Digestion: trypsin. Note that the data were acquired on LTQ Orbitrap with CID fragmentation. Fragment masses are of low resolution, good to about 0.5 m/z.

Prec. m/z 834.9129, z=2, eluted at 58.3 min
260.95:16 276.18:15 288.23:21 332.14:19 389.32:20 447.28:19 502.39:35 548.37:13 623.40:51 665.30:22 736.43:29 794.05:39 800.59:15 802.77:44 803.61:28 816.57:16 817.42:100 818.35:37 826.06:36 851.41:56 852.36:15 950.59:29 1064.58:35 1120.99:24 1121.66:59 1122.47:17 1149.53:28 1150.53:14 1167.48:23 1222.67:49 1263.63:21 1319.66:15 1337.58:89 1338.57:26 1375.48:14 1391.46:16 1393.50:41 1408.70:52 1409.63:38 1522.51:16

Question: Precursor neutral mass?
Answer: The calculation (m/z − 1.00728) × 2 returns 1667.811 Da.

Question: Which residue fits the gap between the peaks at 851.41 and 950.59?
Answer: A residue mass of 99.07, that of valine (V), matches the observed gap of 99.18.

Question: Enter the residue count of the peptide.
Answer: Residue count: 15.

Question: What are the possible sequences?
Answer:
#1 M[Oxidation]LADTGNVDAYLIEK, 99%

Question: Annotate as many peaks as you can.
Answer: 1337.58 y12; 1121.66 y10; 851.41 y7; 1408.70 y13; 1222.67 y11; 1409.63 y13 isotope; 826.06 precursor-H2O++; 502.39 y4; 1064.58 y9; 736.43 y6; 950.59 y8; 1149.53 b11-H2O; 1338.57 y12 isotope; 1167.48 b11; 665.30 y5; 1263.63 b12-NH3; 389.32 y3; 447.28 b4; 332.14 b3; 1122.47 y10 isotope; 260.95 b2; 276.18 y2; 1319.66 y12-H2O; 852.36 y7 isotope; 1150.53 b11-H2O isotope; 548.37 b5

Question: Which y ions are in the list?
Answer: y2, y3, y4, y5, y6, y7, y8, y9, y10, y11, y12 and y13.

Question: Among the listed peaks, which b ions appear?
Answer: b2, b3, b4, b5 and b11.